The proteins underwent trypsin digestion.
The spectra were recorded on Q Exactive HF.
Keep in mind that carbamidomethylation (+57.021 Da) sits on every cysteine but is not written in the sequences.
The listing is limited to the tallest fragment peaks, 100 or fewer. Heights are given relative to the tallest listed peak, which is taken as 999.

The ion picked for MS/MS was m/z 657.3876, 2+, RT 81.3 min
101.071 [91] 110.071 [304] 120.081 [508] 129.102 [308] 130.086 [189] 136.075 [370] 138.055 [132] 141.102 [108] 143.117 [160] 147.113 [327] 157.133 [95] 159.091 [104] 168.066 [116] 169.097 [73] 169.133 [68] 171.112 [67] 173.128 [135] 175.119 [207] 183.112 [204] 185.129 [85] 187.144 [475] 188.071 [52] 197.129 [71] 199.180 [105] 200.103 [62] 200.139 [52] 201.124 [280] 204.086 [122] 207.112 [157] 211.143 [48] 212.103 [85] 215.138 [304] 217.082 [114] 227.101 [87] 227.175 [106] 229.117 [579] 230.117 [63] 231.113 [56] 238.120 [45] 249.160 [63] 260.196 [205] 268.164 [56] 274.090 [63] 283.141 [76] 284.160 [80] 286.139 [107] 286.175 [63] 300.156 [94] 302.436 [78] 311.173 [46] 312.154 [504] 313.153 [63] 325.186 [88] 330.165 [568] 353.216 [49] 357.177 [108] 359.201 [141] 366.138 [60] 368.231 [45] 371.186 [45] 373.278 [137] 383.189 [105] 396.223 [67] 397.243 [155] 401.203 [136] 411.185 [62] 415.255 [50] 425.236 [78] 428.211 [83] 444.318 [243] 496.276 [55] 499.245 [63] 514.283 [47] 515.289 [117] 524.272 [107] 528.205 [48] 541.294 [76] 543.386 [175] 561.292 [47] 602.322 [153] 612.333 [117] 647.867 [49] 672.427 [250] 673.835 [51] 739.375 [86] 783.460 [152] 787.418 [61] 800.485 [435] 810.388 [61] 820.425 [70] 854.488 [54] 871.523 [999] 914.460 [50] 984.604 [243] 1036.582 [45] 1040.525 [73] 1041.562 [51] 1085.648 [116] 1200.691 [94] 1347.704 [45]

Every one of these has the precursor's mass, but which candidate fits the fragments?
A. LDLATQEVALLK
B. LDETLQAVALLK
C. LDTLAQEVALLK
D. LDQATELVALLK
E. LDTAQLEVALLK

C fits best.

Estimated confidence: 99%
Assignments:
101.071	imm. Q
129.102	y1-H2O
130.086	y1-NH3
143.117	internal-VA-CO
147.113	y1
157.133	internal-LA-CO
171.112	internal-VA
185.129	internal-LA
187.144	internal-TL-CO
197.129	internal-TL-H2O
199.180	internal-LL-CO
200.103	internal-AQ
201.124	a2
215.138	internal-TL
217.082	internal-DT
227.175	internal-LL
229.117	b2
260.196	y2
268.164	internal-TLA-H2O
286.175	internal-TLA
300.156	internal-EVA
312.154	b3-H2O
330.165	b3
357.177	internal-QEV
373.278	y3
401.203	internal-DTLA
425.236	b4-H2O
428.211	internal-AQEV
444.318	y4
496.276	b5-H2O
514.283	b5
543.386	y5
672.427	y6
783.460	y7-NH3
800.485	y7
854.488	y8-NH3
871.523	y8
984.604	y9
1085.648	y10
1200.691	y11